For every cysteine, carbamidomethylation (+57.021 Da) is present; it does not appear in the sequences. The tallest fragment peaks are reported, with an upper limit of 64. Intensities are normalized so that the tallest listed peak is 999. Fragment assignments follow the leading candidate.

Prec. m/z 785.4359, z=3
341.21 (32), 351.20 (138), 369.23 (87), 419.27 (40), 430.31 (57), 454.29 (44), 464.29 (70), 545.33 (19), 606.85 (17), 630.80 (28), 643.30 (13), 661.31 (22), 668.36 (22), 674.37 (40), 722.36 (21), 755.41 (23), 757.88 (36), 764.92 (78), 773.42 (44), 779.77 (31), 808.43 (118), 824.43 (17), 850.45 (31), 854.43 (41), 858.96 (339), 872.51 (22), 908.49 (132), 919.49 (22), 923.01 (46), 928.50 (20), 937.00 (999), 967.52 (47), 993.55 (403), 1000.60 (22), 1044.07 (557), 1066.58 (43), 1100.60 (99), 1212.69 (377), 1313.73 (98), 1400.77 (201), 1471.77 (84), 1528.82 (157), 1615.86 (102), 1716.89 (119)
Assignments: y4 (430.31), y5 (545.33), y6 (674.37), y8 (872.51), y9 (1000.60), y11 (1212.69), y11 2+ (606.85), y12 (1313.73), y13 (1400.77), y15 (1528.82), y15 2+ (764.92), y16 (1615.86), y16 2+ (808.43), y17 (1716.89), y17 2+ (858.96), y18 2+ (908.49), y19 2+ (937.00), y20 2+ (993.55), y21 2+ (1044.07), y22 2+ (1100.60), y17-NH3 2+ (850.45), y19-NH3 2+ (928.50), b4-H2O (351.20), b5-H2O (464.29), prec-NH3 3+ (779.77)
Peptide call: GPITIGVTSGASTPDKVVEDALVK
ID confidence: 99%
Not ruled out: none
Chemical formula: C103H176N26O36
Error: +5.0 ppm
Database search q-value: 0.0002
Measured neutral mass: 2353.286 Da

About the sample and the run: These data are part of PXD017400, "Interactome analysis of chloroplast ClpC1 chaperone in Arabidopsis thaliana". The sample was prepared from Arabidopsis thaliana. In vivo substrate trapping of the chloroplast chaperone CLPC1 in Arabidopsis thaliana. Rosette leaf extracts from plants expressing STREPII-tagged CLPC1 wild type or a Walker B trap mutant were affinity purified and analysed by gel-slice LC-MS/MS to find enriched interactors. Recorded for this sample: material: rosette leaf, StrepTactin affinity eluate. The peptides come from proteins digested with trypsin. Data acquired on Q Exactive.